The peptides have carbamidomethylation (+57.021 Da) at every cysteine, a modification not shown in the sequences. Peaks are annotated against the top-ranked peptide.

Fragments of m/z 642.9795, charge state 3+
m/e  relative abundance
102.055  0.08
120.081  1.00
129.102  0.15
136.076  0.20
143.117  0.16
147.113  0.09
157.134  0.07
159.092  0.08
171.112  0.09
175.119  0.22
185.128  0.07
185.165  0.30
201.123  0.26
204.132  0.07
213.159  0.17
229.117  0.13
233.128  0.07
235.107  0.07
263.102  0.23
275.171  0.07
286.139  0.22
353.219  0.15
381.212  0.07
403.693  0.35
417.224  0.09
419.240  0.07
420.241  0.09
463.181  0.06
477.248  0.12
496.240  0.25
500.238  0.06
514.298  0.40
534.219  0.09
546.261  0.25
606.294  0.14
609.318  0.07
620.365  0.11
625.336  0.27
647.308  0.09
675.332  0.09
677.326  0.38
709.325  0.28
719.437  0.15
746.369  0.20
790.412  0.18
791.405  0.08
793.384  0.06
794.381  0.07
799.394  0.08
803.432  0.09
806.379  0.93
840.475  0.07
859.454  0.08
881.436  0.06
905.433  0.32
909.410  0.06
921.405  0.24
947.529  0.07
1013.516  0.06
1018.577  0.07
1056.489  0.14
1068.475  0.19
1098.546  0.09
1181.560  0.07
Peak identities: 175.119 (y1+ +R), 417.224 (y3+ +QN), 546.261 (y4+ +E), 709.325 (y5+ +Y), 806.379 (y6+ +P), 403.693 (y6++), 921.405 (y7+ +D), 1068.475 (y8+ +F), 1181.560 (y9+ +I), 213.159 (b2+ +LV), 675.332 (b6+), 746.369 (b7+ +A), 859.454 (b8+ +I), 185.165 (a2+), 157.134 (int AI-CO), 185.128 (int AI), 235.107 (int FD-CO), 263.102 (int FD), 463.181 (int FDEA), 102.055 (imm E), 120.081 (imm F), 136.076 (imm Y)
Sequence: LVFDEAAIFDPYEQNR [0.99]
Modifications: none | Theoretical neutral mass: 1925.9159 Da | Precursor error: +0.4 ppm | Bond coverage: 10 of 15 | Measured neutral mass: 1925.917 Da

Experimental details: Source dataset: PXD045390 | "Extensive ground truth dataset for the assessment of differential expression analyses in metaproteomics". Cleaved with trypsin. How were the spectra acquired? On Orbitrap Exploris 480, using HCD.